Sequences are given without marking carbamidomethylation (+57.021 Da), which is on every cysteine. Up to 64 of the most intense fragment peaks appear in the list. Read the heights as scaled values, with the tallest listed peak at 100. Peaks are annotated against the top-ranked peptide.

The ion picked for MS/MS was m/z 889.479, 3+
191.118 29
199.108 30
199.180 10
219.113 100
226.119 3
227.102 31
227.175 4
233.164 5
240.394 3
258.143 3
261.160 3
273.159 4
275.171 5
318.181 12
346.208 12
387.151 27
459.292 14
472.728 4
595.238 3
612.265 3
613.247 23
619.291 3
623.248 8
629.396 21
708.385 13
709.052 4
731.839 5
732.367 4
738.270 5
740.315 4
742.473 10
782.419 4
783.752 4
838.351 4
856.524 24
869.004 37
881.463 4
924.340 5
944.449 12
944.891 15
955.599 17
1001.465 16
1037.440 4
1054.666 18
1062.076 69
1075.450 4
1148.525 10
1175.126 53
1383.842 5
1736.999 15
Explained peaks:
a2 191.12
internal PE-28 199.11
internal IL-28 199.18
b2 219.11
internal PQ 226.12
internal PE 227.10
internal IL 227.18
y2-17 258.14
y2 275.17
b3 318.18
y3 346.21
internal PSSD 387.15
y4 459.29
internal PSSDPQ 612.27
internal PEPSSD 613.25
y6 629.40
internal PQQSK(+114.04)V 782.42
y21(3+) 783.75
y8 856.52
y15(2+) 869.00
y9 955.60
y10 1054.67
y19(2+) 1062.08
y21(2+) 1175.13
y12 1383.84
y15 1737.00
Proposed sequence: FAVPEPSSDPQQSK(+114.04)VVNLGILAQK (99%)
Modified residues: a diglycine remnant of ubiquitin on K14; Theoretical neutral mass: 2665.4075 Da; Explained intensity: 79%; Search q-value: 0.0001; Protein: WD repeat domain 36 (Wdr36, Q3TAQ9); Residues: 749-772; Species: Mus musculus; Neutral mass: 2665.415 Da

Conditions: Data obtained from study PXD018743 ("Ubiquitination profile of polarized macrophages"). Organism(s): Mus musculus. Recorded for this sample: material: macrophages; treatment: vehicle (PBS); extract: K-ε-GG ubiquitin remnant peptide enrichment. The peptides result from digestion with trypsin. Mass spectrometer: Q Exactive. Fragmentation method: HCD.